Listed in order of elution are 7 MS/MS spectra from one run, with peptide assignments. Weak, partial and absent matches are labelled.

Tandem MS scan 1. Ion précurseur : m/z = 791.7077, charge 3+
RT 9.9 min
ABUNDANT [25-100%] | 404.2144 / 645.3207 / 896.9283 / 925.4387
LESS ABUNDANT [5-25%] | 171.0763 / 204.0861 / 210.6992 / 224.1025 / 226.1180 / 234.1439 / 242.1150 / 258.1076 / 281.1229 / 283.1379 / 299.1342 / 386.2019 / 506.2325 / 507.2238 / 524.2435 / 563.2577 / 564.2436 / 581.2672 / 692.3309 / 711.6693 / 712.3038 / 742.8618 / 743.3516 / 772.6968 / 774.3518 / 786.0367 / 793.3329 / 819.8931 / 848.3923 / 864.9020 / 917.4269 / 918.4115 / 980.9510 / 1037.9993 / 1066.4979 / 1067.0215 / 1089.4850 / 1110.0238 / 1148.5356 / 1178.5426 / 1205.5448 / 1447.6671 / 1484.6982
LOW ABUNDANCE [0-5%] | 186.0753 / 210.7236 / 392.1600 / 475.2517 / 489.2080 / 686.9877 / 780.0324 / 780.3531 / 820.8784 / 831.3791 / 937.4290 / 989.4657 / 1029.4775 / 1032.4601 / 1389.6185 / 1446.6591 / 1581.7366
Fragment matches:
- int P[+15.9949]G, 171.0763
- b3-H2O, 224.1025
- int PQ, 226.1180
- y2, 234.1439
- b3, 242.1150
- int P[+15.9949]GS, 258.1076
- b4-H2O, 281.1229
- int GPQ, 283.1379
- b4, 299.1342
- y4-H2O, 386.2019
- y4, 404.2144
- y5, 475.2517
- b6-H2O, 506.2325
- b6-NH3, 507.2238
- b6, 524.2435
- b7-H2O, 563.2577
- b7-NH3, 564.2436
- b7, 581.2672
- y7, 645.3207
- y16 2+, 742.8618
- y26 3+, 772.6968
- y8, 774.3518
- parent-NH3 3+, 786.0367
- y18 2+, 819.8931
- y9, 831.3791
- y19 2+, 848.3923
- b20 2+, 864.9020
- y20 2+, 896.9283
- y10, 918.4115
- y21 2+, 925.4387
- y22-NH3 2+, 980.9510
- y22 2+, 989.4657
- y23-NH3 2+, 1029.4775
- y11, 1032.4601
- y23 2+, 1037.9993
- y24 2+, 1066.4979
- y12, 1089.4850
- y25 2+, 1110.0238
- y16, 1484.6982
- y17, 1581.7366
Best hit: GPSGPQGPGGPP[+15.9949]GPKGNSGEP[+15.9949]GAP[+15.9949]GSK
Est. probability: 70%
Close rivals: n/a

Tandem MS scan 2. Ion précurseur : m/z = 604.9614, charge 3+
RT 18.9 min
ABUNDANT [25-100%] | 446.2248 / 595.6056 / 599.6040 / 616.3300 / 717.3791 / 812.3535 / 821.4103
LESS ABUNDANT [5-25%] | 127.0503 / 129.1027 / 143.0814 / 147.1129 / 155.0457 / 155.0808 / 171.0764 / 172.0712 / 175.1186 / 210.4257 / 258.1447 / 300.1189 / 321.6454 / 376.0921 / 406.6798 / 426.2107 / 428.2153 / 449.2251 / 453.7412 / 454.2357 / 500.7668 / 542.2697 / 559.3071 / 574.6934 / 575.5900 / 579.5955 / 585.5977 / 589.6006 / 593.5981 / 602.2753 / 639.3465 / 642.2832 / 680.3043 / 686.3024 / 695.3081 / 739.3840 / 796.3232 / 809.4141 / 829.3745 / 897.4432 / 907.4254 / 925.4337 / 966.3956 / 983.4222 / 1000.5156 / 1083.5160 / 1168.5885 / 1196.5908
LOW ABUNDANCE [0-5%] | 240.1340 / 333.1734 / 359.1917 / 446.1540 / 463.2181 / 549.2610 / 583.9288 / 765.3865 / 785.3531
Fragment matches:
- y1-H2O, 129.1027
- int P[+15.9949]G-CO, 143.0814
- y1, 147.1129
- b2-NH3, 155.0457
- int P[+15.9949]G, 171.0764
- b2, 172.0712
- y2-H2O, 258.1447
- int P[+15.9949]GE, 300.1189
- y3, 333.1734
- y7 2+, 359.1917
- y4-H2O, 428.2153
- y4, 446.2248
- y10 2+, 500.7668
- y5, 559.3071
- y6, 616.3300
- int P[+15.9949]GERGE, 642.2832
- y7, 717.3791
- b8-NH3, 796.3232
- y16 2+, 821.4103
- b10-NH3, 966.3956
- b10, 983.4222
- y10, 1000.5156
- y12-H2O, 1168.5885
Best hit: GNP[+15.9949]GERGEP[+15.9949]GITGLP[+15.9949]GEK
Est. probability: 70%
Close rivals: n/a

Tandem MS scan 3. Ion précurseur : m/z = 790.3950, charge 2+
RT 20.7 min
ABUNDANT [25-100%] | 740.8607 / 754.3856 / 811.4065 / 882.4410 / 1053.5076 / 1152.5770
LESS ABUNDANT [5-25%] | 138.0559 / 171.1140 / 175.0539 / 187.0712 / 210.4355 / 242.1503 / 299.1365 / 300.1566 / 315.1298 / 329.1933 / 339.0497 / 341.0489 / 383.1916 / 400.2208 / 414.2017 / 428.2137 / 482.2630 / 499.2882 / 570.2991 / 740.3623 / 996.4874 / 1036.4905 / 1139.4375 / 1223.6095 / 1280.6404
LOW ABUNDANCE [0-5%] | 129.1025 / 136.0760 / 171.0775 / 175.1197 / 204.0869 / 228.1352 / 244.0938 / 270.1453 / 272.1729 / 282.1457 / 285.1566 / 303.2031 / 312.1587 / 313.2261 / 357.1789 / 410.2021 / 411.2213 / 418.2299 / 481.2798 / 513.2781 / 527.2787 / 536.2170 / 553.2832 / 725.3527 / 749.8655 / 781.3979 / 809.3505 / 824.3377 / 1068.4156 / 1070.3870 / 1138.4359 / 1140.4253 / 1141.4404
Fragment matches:
- int GP[+15.9949], 171.0775
- int IG, 171.1140
- y1, 175.1197
- b2, 187.0712
- int GAV, 228.1352
- int IGA, 242.1503
- y2, 272.1729
- b3-H2O, 282.1457
- int GAVG, 285.1566
- int GP[+15.9949]AG, 299.1365
- b3, 300.1566
- y3, 329.1933
- b4, 357.1789
- a5, 400.2208
- b5-H2O, 410.2021
- b5, 428.2137
- a6, 499.2882
- y5, 513.2781
- b6, 527.2787
- y6, 570.2991
- y8, 754.3856
- parent-H2O 2+, 781.3979
- y9, 811.4065
- y10, 882.4410
- y11, 996.4874
- y12-NH3, 1036.4905
- y12, 1053.5076
- y13, 1152.5770
- y14, 1223.6095
- y15, 1280.6404
Best hit: GEIGAVGNAGP[+15.9949]AGP[+15.9949]AGPR
Est. probability: 75%
Close rivals: n/a

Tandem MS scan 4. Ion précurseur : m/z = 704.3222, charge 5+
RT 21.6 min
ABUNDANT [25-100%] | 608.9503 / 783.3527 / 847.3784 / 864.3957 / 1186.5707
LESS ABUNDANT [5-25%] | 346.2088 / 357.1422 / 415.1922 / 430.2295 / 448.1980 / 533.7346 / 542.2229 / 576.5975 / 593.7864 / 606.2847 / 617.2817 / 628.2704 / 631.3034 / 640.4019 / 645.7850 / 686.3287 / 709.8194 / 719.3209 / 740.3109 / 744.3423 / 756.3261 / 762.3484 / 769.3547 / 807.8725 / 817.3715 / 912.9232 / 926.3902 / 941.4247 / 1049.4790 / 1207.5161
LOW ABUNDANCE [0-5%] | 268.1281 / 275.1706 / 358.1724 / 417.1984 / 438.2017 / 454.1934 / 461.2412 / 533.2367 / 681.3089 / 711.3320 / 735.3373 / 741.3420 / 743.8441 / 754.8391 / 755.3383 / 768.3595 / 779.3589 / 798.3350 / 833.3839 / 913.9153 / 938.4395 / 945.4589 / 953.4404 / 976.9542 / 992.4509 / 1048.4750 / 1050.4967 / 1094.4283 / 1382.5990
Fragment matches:
- int P[+15.9949]GP, 268.1281
- y3, 275.1706
- y4, 346.2088
- int AP[+15.9949]GD, 357.1422
- int P[+15.9949]GPP[+15.9949]G, 438.2017
- int PP[+15.9949]GAD, 454.1934
- y5, 461.2412
- int P[+15.9949]GADGQ, 542.2229
- y19 3+, 576.5975
- y13 2+, 593.7864
- y20 3+, 608.9503
- int P[+15.9949]GDRGE, 628.2704
- y7, 631.3034
- b14 2+, 645.7850
- b15 2+, 681.3089
- y15 2+, 686.3287
- b16 2+, 709.8194
- y16-NH3 2+, 735.3373
- y16 2+, 743.8441
- b8, 756.3261
- y17 2+, 779.3589
- b17 2+, 783.3527
- y18 2+, 807.8725
- y9, 817.3715
- b19 2+, 847.3784
- y19 2+, 864.3957
- y20 2+, 912.9232
- b10, 926.3902
- y21 2+, 941.4247
- y10, 945.4589
- y22 2+, 976.9542
- y23 2+, 1050.4967
- y13, 1186.5707
Best hit: GAP[+15.9949]GDRGEP[+15.9949]GPP[+15.9949]GPAGFAGPP[+15.9949]GADGQP[+15.9949]GAKGEP[+15.9949]GDAGAK
Est. probability: 65%
Close rivals: n/a

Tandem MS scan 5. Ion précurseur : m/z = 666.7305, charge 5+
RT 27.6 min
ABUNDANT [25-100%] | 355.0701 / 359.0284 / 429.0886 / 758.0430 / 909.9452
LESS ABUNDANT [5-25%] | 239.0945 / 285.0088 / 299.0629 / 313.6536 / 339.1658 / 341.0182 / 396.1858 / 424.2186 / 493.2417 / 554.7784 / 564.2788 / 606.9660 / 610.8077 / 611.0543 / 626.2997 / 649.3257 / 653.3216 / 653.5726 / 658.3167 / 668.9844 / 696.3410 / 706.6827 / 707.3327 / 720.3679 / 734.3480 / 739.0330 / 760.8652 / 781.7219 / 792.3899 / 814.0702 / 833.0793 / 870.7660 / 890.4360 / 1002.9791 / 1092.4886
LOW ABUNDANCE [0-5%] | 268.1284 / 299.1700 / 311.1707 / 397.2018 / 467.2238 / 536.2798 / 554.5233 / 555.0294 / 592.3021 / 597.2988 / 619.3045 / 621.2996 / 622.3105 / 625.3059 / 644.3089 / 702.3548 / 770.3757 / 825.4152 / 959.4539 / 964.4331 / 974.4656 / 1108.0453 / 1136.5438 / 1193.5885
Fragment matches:
- int GPP[+15.9949], 268.1284
- int P[+15.9949]GK, 299.1700
- y6 2+, 313.6536
- int P[+15.9949]GPA, 339.1658
- int P[+15.9949]GPAG, 396.1858
- b5, 424.2186
- int P[+15.9949]GPAGA, 467.2238
- int PP[+15.9949]GPAG, 493.2417
- y18 3+, 606.9660
- y12 2+, 619.3045
- y6, 626.2997
- b8, 649.3257
- y20 3+, 668.9844
- y14 2+, 696.3410
- b9-H2O, 702.3548
- y21 3+, 706.6827
- b9, 720.3679
- y22 3+, 739.0330
- y23 3+, 758.0430
- y15 2+, 760.8652
- y24 3+, 781.7219
- y25 3+, 814.0702
- y26 3+, 833.0793
- y27 3+, 870.7660
- b11, 890.4360
- y18 2+, 909.9452
- y19 2+, 974.4656
- y20 2+, 1002.9791
- y22 2+, 1108.0453
Best hit: VGPP[+15.9949]GPAGAP[+15.9949]GPAGPLGEP[+15.9949]GKEGPP[+15.9949]GLRGDP[+15.9949]GSHGR
Est. probability: 35%
Close rivals: n/a

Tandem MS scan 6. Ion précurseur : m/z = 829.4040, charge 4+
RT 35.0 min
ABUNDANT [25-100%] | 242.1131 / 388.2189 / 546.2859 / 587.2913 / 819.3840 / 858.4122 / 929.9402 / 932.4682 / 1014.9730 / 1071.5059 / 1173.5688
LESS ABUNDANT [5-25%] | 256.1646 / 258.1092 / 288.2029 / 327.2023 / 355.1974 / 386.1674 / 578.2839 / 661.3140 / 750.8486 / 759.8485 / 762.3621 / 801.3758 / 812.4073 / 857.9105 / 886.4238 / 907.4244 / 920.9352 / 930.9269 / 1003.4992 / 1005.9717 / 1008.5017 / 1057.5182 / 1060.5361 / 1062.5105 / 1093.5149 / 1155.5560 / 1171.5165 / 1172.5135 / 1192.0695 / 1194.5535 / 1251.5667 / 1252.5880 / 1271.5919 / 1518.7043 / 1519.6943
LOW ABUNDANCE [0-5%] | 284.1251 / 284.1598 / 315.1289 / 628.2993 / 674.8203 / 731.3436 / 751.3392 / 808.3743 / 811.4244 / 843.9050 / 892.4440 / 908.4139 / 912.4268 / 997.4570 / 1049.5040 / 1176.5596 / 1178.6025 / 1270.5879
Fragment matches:
- int P[+15.9949]GA, 242.1131
- int GSP[+15.9949], 258.1092
- b3, 284.1251
- int P[+15.9949]GL, 284.1598
- int GSP[+15.9949]G, 315.1289
- int LP[+15.9949]GA, 355.1974
- y4, 388.2189
- y6, 546.2859
- y13-H2O 2+, 578.2839
- y13 2+, 587.2913
- y7, 661.3140
- b14 2+, 674.8203
- b15 2+, 731.3436
- b16-H2O 2+, 750.8486
- b8, 751.3392
- b16 2+, 759.8485
- y8, 762.3621
- y9-H2O, 801.3758
- b17 2+, 808.3743
- y9, 819.3840
- b18 2+, 857.9105
- b18 2+ isotope, 858.4122
- b19 2+, 886.4238
- b9, 907.4244
- b20-H2O 2+, 920.9352
- b20 2+, 929.9402
- y10, 932.4682
- y11, 1003.4992
- b22-H2O 2+, 1005.9717
- b22 2+, 1014.9730
- y12, 1060.5361
- b23-H2O 2+, 1062.5105
- b23 2+, 1071.5059
- b11, 1093.5149
- y13-H2O, 1155.5560
- y13, 1173.5688
- b12-H2O, 1176.5596
- b26 2+, 1192.0695
- b12, 1194.5535
- b13, 1251.5667
- b16, 1518.7043
Best hit: GPEGPQGQRGETGPP[+15.9949]GPVGSP[+15.9949]GLP[+15.9949]GAIGTDGTP[+15.9949]GAK
Est. probability: 70%
Close rivals: n/a

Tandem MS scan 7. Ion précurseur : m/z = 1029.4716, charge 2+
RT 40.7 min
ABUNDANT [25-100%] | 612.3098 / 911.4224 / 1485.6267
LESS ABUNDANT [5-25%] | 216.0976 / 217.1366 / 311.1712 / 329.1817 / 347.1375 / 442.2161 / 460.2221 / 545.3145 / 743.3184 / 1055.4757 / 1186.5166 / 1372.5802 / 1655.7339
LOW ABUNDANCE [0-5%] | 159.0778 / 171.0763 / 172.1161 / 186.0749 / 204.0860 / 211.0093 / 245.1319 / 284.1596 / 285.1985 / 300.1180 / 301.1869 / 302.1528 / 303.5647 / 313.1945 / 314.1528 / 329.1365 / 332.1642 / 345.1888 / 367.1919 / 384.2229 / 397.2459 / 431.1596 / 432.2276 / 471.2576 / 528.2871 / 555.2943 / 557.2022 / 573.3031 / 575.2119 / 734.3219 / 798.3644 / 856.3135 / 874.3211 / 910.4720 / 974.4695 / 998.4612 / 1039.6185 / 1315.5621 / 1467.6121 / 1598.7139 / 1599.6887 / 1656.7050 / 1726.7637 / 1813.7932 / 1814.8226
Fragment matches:
- int SA, 159.0778
- int P[+15.9949]G, 171.0763
- int SAG, 216.0976
- a2, 217.1366
- b2, 245.1319
- int GLP[+15.9949], 284.1596
- int P[+15.9949]GE, 300.1180
- b3-H2O, 314.1528
- int ISAG, 329.1817
- b3, 332.1642
- y3, 345.1888
- int P[+15.9949]GEM, 431.1596
- a5, 432.2276
- b5-H2O, 442.2161
- b5, 460.2221
- a6, 545.3145
- b6-H2O, 555.2943
- b6, 573.3031
- int P[+15.9949]GEMGS, 575.2119
- y6, 612.3098
- y15 2+, 743.3184
- y9, 911.4224
- y10, 998.4612
- y11, 1055.4757
- y12, 1186.5166
- y13, 1315.5621
- y14, 1372.5802
- y15-H2O, 1467.6121
- y15, 1485.6267
- y16, 1598.7139
- y17, 1655.7339
- y18, 1726.7637
- y19, 1813.7932
Best hit: MISAGLP[+15.9949]GEMGSP[+15.9949]GEP[+15.9949]GPP[+15.9949]GR
Est. probability: 70%
Close rivals: n/a

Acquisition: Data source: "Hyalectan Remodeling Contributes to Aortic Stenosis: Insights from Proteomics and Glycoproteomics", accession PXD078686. Organism(s): Homo sapiens. Sample details: material: aortic valve leaflet; extract: 4 M guanidine hydrochloride extract (core matrisome), deglycosylated. enzyme=trypsin. The measurements used Q Exactive HF as the mass spectrometer and HCD for fragmentation.